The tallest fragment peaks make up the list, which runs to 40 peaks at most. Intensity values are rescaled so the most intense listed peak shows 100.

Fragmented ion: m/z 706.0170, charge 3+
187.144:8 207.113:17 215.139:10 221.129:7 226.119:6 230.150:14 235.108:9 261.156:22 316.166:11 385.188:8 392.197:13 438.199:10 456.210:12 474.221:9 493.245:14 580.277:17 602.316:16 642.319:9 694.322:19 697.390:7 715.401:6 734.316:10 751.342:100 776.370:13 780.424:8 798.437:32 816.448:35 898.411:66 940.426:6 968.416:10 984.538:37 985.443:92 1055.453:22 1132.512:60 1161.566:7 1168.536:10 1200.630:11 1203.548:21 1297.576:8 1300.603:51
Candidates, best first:
1. ITKPSSTTPAFSFGNSTMNK [0.99]
PTMs: none | Molecular formula: C92H146N24O31S | Mass error: -0.7 ppm | Share of listed intensity explained: 83% | Bonds covered: 13 of 19 | Protein's organism: Saccharomyces cerevisiae | Neutral mass: 2115.029 Da | Residues the ladder does not order: I1-T2, K3-T7, N19-K20
Peak labels:
187.144 8 a2
207.113 17 int. FS-CO
215.139 10 b2
221.129 7 ?
226.119 6 ?
230.150 14 int. TK
235.108 9 int. FS
261.156 22 y2
316.166 11 int. PAF
385.188 8 ?
392.197 13 y3
438.199 10 ?
456.210 12 ?
474.221 9 int. PSSTT
493.245 14 y4
580.277 17 y5
602.316 16 ?
642.319 9 ?
694.322 19 y6
697.390 7 b7-H2O
715.401 6 b7
734.316 10 y7-NH3
751.342 100 y7
776.370 13 ?
780.424 8 ?
798.437 32 b8-H2O
816.448 35 b8
898.411 66 y8
940.426 6 ?
968.416 10 y9-NH3
984.538 37 b10
985.443 92 y9
1055.453 22 ?
1132.512 60 y10
1161.566 7 ?
1168.536 10 ?
1200.630 11 b12-H2O
1203.548 21 y11
1297.576 8 ?
1300.603 51 y12

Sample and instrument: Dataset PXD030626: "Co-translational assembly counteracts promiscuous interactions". The sample is from Saccharomyces cerevisiae. The sample was digested using trypsin. Spectra from Orbitrap Fusion Lumos. The software merged each recognised isotope cluster into one peak at charge 1.